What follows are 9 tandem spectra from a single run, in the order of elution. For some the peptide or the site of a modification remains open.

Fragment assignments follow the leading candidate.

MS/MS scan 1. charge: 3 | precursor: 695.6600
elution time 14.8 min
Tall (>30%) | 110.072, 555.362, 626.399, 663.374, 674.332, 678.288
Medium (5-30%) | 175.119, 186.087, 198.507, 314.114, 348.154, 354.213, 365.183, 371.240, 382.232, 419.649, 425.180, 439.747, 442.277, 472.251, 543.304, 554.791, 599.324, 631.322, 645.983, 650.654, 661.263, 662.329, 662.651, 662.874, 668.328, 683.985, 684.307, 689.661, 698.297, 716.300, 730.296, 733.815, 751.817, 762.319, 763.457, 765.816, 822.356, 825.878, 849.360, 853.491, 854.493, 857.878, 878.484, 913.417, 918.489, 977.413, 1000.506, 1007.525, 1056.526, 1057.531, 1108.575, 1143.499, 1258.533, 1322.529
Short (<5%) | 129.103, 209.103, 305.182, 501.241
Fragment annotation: 175.119 (y1 +R) | 371.240 (y3 +PV) | 442.277 (y4 +A) | 555.362 (y5 +L) | 626.399 (y6 +A) | 763.457 (y7 +H) | 382.232 (y7++) | 878.484 (y8 +D) | 439.747 (y8++) | 1007.525 (y9 +E) | 1108.575 (y10 +T) | 554.791 (y10++) | 501.241 (b4) | 762.319 (b6 +M[+15.9949]N) | 849.360 (b7 +S) | 425.180 (b7++) | 977.413 (b8 +Q) | 1322.529 (b11 +TED) | 730.296 (b12++ +H) | 765.816 (b13++ +A) | 822.356 (b14++ +L) | 857.878 (b15++ +A) | 354.213 (y3-NH3) | 913.417 (b8-CH4SO) | 1143.499 (b10-CH4SO) | 1258.533 (b11-CH4SO) | 674.332 (prec-CH4SO+++) | 689.661 (prec-H2O+++) | 209.103 (internal HA) | 110.072 (imm(H))
Match: ERSQM[+15.9949]NSQTEDHALAPVR
Estimated confidence: very likely
Could also be: none
Precursor error: -5.9 ppm
Species: Homo sapiens

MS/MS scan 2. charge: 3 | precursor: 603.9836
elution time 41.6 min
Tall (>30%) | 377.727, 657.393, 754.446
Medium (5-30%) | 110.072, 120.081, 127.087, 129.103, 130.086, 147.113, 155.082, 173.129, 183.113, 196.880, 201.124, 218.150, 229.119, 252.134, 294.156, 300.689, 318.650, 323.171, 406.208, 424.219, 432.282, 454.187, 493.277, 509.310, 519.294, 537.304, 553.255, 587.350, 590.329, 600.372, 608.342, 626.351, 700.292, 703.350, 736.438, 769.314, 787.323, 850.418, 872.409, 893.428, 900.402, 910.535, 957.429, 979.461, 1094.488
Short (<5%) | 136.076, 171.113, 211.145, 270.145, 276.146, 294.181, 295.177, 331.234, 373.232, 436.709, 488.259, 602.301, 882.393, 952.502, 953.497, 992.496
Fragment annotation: 147.113 (y1 +K) | 218.150 (y2 +A) | 331.234 (y3 +L) | 432.282 (y4 +T) | 600.372 (y6 +PA) | 300.689 (y6++) | 657.393 (y7 +G) | 754.446 (y8 +P) | 377.727 (y8++) | 910.535 (y10 +GV) | 294.156 (b3 +GVH) | 454.187 (b4 +C[+57.0215]) | 553.255 (b5 +V) | 700.292 (b6 +M[+15.9949]) | 787.323 (b7 +S) | 900.402 (b8 +L) | 957.429 (b9 +G) | 130.086 (y1-NH3) | 201.124 (y2-NH3) | 736.438 (y8-H2O) | 276.146 (b3-H2O) | 769.314 (b7-H2O) | 882.393 (b8-H2O) | 893.428 (b9-CH4SO) | 992.496 (b10-CH4SO) | 129.103 (a2) | 872.409 (a8) | 127.087 (internal PG-CO) | 155.082 (internal PG) | 171.113 (internal LG) | 252.134 (internal PGP) | 270.145 (internal PAT) | 323.171 (internal PGPA) | 424.219 (internal PGPAT) | 537.304 (internal PGPATL) | 110.072 (imm(H))
Match: GVHC[+57.0215]VM[+15.9949]SLGVPGPATLAK
Estimated confidence: near certain
Could also be: none
Precursor error: +0.7 ppm
Species: Homo sapiens

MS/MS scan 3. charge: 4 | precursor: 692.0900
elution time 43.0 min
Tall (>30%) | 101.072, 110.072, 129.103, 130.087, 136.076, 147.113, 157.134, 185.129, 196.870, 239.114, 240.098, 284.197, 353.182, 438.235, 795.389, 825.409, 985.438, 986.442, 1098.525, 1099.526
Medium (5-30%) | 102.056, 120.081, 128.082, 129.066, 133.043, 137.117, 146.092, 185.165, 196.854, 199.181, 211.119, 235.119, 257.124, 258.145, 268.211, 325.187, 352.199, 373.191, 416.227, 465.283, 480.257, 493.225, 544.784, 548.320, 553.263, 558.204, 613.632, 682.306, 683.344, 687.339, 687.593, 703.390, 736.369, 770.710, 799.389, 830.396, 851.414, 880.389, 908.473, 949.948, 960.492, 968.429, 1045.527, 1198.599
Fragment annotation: 147.113 (y1 +K) | 438.235 (y3 +YQ) | 553.263 (y4 +D) | 682.306 (y5 +E) | 795.389 (y6 +L) | 908.473 (y7 +L) | 1045.527 (y8 +H) | 830.396 (y13++) | 799.389 (y19+++) | 257.124 (b2 +QQ) | 129.103 (y1-H2O) | 130.087 (y1-NH3) | 258.145 (y2-NH3) | 949.948 (y15-NH3++) | 239.114 (b2-H2O) | 240.098 (b2-NH3) | 352.199 (b3-H2O) | 353.182 (b3-NH3) | 465.283 (b4-H2O) | 703.390 (b6-H2O) | 960.492 (b8-H2O) | 1098.525 (b18-NH3++) | 101.072 (a1) | 687.593 (prec-H2O++++) | 102.056 (imm(E)) | 110.072 (imm(H)) | 136.076 (imm(Y))
Match: QQILTHQ[+0.9840]QQLEEQDHLLEDYQK
Estimated confidence: long shot
Could also be: QQILTHQQQ[+0.9840]LEEQDHLLEDYQK [long shot]; QQILTHQQ[+0.9840]QLEEQDHLLEDYQK [long shot]
The doubt is over which residue is modified.
Species: Homo sapiens

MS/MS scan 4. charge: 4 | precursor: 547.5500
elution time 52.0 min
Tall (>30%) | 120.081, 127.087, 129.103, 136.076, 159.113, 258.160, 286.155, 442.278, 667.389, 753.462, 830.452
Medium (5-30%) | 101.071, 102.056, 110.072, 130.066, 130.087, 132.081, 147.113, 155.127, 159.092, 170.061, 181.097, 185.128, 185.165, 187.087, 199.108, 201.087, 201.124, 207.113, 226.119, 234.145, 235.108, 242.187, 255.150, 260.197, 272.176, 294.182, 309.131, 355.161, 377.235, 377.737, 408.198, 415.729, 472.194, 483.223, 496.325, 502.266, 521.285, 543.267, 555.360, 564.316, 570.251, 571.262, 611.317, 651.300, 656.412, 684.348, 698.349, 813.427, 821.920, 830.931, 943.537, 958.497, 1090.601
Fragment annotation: 147.113 (y1 +K) | 260.197 (y2 +L) | 496.325 (y4 +HV) | 667.389 (y6 +GN) | 830.452 (y7 +Y) | 415.729 (y7++) | 943.537 (y8 +L) | 1090.601 (y9 +F) | 286.155 (b2 +VW) | 129.103 (y1-H2O) | 130.087 (y1-NH3) | 242.187 (y2-H2O) | 813.427 (y7-NH3) | 821.920 (y15-NH3++) | 258.160 (a2) | 226.119 (internal PGA) | 309.131 (internal GNH) | 355.161 (internal PGAE) | 408.198 (internal GNHV) | 472.194 (internal YGNH) | 483.223 (internal PGAEQ) | 570.251 (internal PGAEQS) | 101.071 (imm(Q)) | 102.056 (imm(E)) | 110.072 (imm(H)) | 120.081 (imm(F)) | 136.076 (imm(Y)) | 159.092 (imm(W))
Match: VWIKPGAEQSFLYGNHVLK isolated at M+1
Estimated confidence: very likely
Could also be: none
Species: Homo sapiens

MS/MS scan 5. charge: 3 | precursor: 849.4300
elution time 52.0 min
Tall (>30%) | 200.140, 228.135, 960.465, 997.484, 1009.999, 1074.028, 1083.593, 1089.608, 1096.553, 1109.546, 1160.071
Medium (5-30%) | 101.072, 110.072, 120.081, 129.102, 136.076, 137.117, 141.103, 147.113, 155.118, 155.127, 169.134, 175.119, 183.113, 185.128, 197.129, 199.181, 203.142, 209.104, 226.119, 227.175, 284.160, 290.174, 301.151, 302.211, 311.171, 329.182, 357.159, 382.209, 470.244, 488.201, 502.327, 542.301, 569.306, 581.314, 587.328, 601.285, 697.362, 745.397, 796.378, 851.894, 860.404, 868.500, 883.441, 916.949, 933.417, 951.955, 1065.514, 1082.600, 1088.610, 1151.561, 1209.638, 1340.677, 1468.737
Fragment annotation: 175.119 (y1 +R) | 796.378 (y12++) | 860.404 (y13++ +Q) | 916.949 (y14++ +I) | 960.465 (y15++ +S) | 1009.999 (y16++ +V) | 1074.028 (y17++ +Q) | 1109.546 (y18++ +A) | 1160.071 (y19++ +T) | 228.135 (b2 +NI) | 329.182 (b3 +T) | 851.894 (y13-NH3++) | 951.955 (y15-NH3++) | 1065.514 (y17-NH3++) | 1151.561 (y19-NH3++) | 311.171 (b3-H2O) | 382.209 (b4-H2O) | 200.140 (a2) | 301.151 (internal TAQ) | 101.072 (imm(Q)) | 120.081 (imm(F))
Match: NITAQVSIQNNLFEEQERQER
Estimated confidence: very likely
Could also be: none
Precursor error: +6.3 ppm
Species: Homo sapiens

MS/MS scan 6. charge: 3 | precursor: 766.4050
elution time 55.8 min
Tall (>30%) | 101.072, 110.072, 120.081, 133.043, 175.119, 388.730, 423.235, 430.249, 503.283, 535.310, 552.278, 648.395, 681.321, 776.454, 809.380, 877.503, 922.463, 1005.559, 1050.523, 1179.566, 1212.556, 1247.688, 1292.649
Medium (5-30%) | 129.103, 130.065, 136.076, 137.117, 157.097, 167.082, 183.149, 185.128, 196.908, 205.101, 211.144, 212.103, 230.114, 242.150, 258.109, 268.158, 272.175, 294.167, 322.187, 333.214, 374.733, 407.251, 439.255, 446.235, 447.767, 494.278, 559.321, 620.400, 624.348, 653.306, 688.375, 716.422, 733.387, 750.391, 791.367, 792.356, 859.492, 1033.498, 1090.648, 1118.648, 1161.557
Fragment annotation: 175.119 (y1 +R) | 322.187 (y2 +F) | 423.235 (y3 +T) | 552.278 (y4 +E) | 681.321 (y5 +E) | 809.380 (y6 +Q) | 922.463 (y7 +L) | 1050.523 (y8 +Q) | 1179.566 (y9 +E) | 1292.649 (y10 +L) | 294.167 (b2 +RH) | 407.251 (b3 +L) | 535.310 (b4 +Q) | 268.158 (b4++) | 648.395 (b5 +L) | 776.454 (b6 +Q) | 388.730 (b6++) | 877.503 (b7 +T) | 439.255 (b7++) | 1005.559 (b8 +Q) | 503.283 (b8++) | 1118.648 (b9 +L) | 1247.688 (b10 +E) | 624.348 (b10++) | 688.375 (b11++ +Q) | 791.367 (y6-H2O) | 792.356 (y6-NH3) | 1033.498 (y8-NH3) | 1161.557 (y9-H2O) | 859.492 (b7-H2O) | 430.249 (b7-H2O++) | 494.278 (b8-H2O++) | 620.400 (a5) | 1090.648 (a9) | 212.103 (internal QT-H2O) | 230.114 (internal QT) | 242.150 (internal LQ) | 258.109 (internal EQ) | 101.072 (imm(Q)) | 110.072 (imm(H)) | 120.081 (imm(F))
Match: RHLQLQTQLEQLQEETFR
Estimated confidence: near certain
Could also be: none
Precursor error: +0.3 ppm
Species: Homo sapiens

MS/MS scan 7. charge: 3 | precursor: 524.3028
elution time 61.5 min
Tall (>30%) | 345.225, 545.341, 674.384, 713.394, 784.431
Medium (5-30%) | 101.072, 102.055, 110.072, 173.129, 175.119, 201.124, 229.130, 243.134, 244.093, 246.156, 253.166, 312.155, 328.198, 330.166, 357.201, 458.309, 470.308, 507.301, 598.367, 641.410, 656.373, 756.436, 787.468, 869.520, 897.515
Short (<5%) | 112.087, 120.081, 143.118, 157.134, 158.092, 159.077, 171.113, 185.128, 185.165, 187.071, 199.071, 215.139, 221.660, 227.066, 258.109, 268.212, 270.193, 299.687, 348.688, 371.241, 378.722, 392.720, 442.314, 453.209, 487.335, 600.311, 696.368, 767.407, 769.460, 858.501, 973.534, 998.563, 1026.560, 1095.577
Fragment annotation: 175.119 (y1 +R) | 246.156 (y2 +A) | 345.225 (y3 +V) | 458.309 (y4 +L) | 545.341 (y5 +S) | 674.384 (y6 +E) | 787.468 (y7 +L) | 858.501 (y8 +A) | 973.534 (y9 +D) | 270.193 (b2 +IR) | 371.241 (b3 +T) | 470.308 (b4 +V) | 598.367 (b5 +Q) | 299.687 (b5++) | 713.394 (b6 +D) | 357.201 (b6++) | 784.431 (b7 +A) | 392.720 (b7++) | 897.515 (b8 +L) | 1026.560 (b9 +E) | 158.092 (y1-NH3) | 229.130 (y2-NH3) | 328.198 (y3-NH3) | 656.373 (y6-H2O) | 769.460 (y7-H2O) | 253.166 (b2-NH3) | 696.368 (b6-NH3) | 348.688 (b6-NH3++) | 767.407 (b7-NH3) | 1095.577 (b10-H2O) | 442.314 (a4) | 756.436 (a7) | 869.520 (a8) | 998.563 (a9) | 143.118 (internal VA-CO) | 157.134 (internal AL-CO) | 159.077 (internal DA-CO) | 171.113 (internal VA) | 173.129 (internal TV-CO) | 185.128 (internal AL) | 187.071 (internal DA) | 201.124 (internal TV) | 215.139 (internal LE-CO) | 243.134 (internal LE) | 244.093 (internal QD) | 312.155 (internal LES-H2O) | 330.166 (internal LES) | 101.072 (imm(Q)) | 102.055 (imm(E)) | 112.087 (imm(R-NH3))
Match: IRTVQDALESLVAR
Estimated confidence: near certain
Could also be: none
Precursor error: +1.7 ppm
Species: Homo sapiens

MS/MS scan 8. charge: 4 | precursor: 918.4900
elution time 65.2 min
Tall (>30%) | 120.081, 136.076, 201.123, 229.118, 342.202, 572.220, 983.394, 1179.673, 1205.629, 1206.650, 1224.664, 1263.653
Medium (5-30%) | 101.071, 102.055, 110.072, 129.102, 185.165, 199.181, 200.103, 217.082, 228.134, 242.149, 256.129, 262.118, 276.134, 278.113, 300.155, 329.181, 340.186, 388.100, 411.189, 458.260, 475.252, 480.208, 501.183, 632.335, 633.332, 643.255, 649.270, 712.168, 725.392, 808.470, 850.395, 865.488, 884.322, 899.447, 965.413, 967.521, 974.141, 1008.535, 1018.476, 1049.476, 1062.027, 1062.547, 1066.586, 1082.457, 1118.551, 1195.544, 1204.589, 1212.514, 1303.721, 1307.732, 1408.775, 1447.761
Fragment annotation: 475.252 (y5) | 725.392 (y7 +LH) | 967.521 (y9 +EI) | 1066.586 (y10 +V) | 1179.673 (y11 +I) | 1307.732 (y12 +Q) | 1408.775 (y13 +T) | 1062.027 (y20++) | 1204.589 (y23++ +GDI) | 229.118 (b2 +DI) | 342.202 (b3 +L) | 129.102 (y1-H2O) | 201.123 (a2) | 300.155 (internal IGE) | 329.181 (internal VTQ) | 101.071 (imm(Q)) | 102.055 (imm(E)) | 110.072 (imm(H))
Match: DILIDPIRVVQGDIGEANEDVTQIVEILHSGPSK isolated at M+1
Estimated confidence: very likely
Could also be: none
Species: Homo sapiens

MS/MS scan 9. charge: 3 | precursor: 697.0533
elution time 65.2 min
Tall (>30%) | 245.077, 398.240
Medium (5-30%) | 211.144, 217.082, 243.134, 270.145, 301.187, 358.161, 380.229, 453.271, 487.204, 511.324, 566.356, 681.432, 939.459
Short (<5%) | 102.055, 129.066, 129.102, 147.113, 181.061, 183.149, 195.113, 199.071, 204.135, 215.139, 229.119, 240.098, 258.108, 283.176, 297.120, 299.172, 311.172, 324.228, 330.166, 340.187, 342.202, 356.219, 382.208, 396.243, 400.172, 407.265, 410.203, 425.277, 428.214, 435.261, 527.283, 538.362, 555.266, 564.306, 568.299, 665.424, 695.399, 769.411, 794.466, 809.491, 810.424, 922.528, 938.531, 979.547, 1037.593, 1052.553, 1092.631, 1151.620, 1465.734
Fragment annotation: 147.113 (y1 +K) | 204.135 (y2 +G) | 301.187 (y3 +P) | 398.240 (y4 +P) | 511.324 (y5 +I) | 681.432 (y7 +GI) | 809.491 (y8 +Q) | 938.531 (y9 +E) | 1037.593 (y10 +V) | 245.077 (b2 +DE) | 358.161 (b3 +L) | 487.204 (b4 +E) | 810.424 (b7 +PLL) | 939.459 (b8 +E) | 1052.553 (b9 +L) | 1151.620 (b10 +V) | 1465.734 (b13 +EQG) | 129.102 (y1-H2O) | 283.176 (y3-H2O) | 380.229 (y4-H2O) | 217.082 (a2) | 330.166 (a3) | 183.149 (internal PL-CO) | 195.113 (internal PP) | 211.144 (internal PL) | 215.139 (internal EL-CO) | 229.119 (internal VE) | 240.098 (internal EQ-H2O) | 243.134 (internal EL) | 258.108 (internal EQ) | 299.172 (internal QGI) | 324.228 (internal PLL) | 340.187 (internal LEP) | 342.202 (internal ELV) | 356.219 (internal LLE) | 428.214 (internal EQGI) | 453.271 (internal LEPL) | 566.356 (internal PLLEL) | 665.424 (internal PLLELV) | 102.055 (imm(E))
Match: DELEPLLELVEQGIIPPGK
Estimated confidence: near certain
Could also be: none
Precursor error: +1.3 ppm
Species: Homo sapiens

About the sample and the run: The sample is from Homo sapiens. Conditions of this sample: strain: HEK293; material: cells; extract: total proteome; method: SILAC labelling; fraction: 11. Digestion enzyme: trypsin. Fragmented using HCD.